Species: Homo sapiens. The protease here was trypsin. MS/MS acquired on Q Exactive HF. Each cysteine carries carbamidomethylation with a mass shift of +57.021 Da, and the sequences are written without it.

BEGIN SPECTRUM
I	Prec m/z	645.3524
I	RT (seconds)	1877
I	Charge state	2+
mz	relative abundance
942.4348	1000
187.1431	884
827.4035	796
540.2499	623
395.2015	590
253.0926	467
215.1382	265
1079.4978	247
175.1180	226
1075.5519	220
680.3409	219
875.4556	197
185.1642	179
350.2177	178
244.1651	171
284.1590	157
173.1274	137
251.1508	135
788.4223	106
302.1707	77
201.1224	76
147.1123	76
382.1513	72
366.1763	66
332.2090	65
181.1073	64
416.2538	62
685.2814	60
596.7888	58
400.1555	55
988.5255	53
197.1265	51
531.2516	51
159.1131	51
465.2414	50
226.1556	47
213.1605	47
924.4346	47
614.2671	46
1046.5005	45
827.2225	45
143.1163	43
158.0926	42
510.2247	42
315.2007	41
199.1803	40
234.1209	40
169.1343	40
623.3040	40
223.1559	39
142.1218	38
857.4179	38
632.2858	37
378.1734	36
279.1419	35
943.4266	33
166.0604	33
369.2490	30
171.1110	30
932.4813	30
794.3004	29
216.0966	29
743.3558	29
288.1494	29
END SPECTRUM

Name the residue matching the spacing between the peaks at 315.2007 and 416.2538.
The two peaks differ by 101.0531; this matches threonine (T), residue mass 101.0477.

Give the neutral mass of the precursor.
It comes to 1288.690 Da, via (m/z − 1.00728) × 2.

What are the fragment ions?
147.1123 y1; 244.1651 y2; 315.2007 y3; 416.2538 y4; 788.4223 y8; 875.4556 y9; 988.5255 y10; 1075.5519 y11; 215.1382 b2; 302.1707 b3; 226.1556 y2-18; 197.1265 b2-18; 284.1590 b3-18; 187.1431 a2

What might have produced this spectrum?
TISLSGSLDTAPK (0.99)
Further peaks fit a co-eluting peptide: VLHDFGLDGYR (2+), giving 175.1180 y1; 213.1605 b2; 350.2177 b3; 395.2015 y3; 465.2414 b4; 827.4035 y7; 942.4348 y8